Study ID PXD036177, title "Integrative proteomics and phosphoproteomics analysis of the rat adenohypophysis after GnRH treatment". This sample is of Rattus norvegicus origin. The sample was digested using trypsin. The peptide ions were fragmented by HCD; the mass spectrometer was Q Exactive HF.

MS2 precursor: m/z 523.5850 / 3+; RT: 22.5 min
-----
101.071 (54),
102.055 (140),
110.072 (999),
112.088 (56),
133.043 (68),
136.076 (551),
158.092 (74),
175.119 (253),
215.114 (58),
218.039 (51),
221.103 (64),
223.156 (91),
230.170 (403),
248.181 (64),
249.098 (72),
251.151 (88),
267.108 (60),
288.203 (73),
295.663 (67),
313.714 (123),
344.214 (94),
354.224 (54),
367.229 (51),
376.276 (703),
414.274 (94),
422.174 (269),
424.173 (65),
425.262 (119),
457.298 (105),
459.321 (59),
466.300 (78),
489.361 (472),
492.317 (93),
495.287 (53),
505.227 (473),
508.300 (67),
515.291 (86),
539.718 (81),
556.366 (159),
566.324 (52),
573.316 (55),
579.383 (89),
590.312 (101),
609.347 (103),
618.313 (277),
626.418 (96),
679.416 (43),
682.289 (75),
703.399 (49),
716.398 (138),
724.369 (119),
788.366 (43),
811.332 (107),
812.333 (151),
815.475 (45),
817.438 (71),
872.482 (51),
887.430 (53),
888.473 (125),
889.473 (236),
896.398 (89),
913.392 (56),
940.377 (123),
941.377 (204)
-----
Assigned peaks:
110.072: H immonium
112.088: R-NH3 immonium
133.043: C(cam) immonium
136.076: Y immonium
158.092: y1-NH3
175.119: y1
230.170: intact tag
288.203: y2
425.262: y3
505.227: b2
508.300: y4-CH4SO
590.312: a3
609.347: y5-CH4SO
618.313: b3
724.369: y6-CH4SO
788.366: y6
896.398: b5
Matches:
1. [TMT6plex]-C[Carbamidomethyl]DIYDTM[Oxidation]HLR (99%)
Modifications: a TMT 6/10/11-plex tag on the N-terminus, carbamidomethylation on C1 and oxidation on M7 | Mass error: +0.4 ppm | Matched intensity: 42% | Backbone bonds with an ion: 7 of 9 | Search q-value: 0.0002 | Precursor neutral mass: 1567.733 Da | Stretches of unproven order: C1-D2, T6-M7